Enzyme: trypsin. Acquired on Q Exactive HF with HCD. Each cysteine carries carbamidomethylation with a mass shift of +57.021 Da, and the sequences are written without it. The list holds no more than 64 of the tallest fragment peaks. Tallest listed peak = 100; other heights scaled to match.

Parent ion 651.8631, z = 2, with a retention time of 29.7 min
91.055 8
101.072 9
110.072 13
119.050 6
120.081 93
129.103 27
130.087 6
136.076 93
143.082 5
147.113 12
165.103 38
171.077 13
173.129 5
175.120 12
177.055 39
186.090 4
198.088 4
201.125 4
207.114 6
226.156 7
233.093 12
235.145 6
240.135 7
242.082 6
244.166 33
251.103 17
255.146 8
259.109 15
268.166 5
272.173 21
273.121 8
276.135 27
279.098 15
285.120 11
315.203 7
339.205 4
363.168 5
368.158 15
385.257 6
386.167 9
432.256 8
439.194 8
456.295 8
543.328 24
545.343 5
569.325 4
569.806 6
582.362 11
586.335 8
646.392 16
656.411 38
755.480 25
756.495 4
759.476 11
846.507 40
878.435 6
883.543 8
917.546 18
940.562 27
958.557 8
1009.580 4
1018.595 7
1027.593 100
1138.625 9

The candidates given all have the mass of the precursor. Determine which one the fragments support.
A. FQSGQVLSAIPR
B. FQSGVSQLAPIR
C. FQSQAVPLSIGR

(A)
Matched b and y fragment ions: 12 for A, 8 for B and 7 for C.

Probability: 99%
Assigned peaks:
* 101.07 = immonium Q
* 120.08 = immonium F
* 173.13 = int. LS-CO
* 175.12 = y1
* 186.09 = int. GQ
* 201.13 = int. LS
* 255.15 = y2-NH3
* 259.11 = b2-NH3
* 272.17 = y2
* 273.12 = int. QSG
* 276.14 = b2
* 363.17 = b3
* 385.26 = y3
* 456.30 = y4
* 543.33 = y5
* 569.33 = y11-H2O++
* 656.41 = y6
* 755.48 = y7
* 883.54 = y8
* 940.56 = y9
* 1009.58 = y10-H2O
* 1027.59 = y10
* 1138.63 = y11-NH3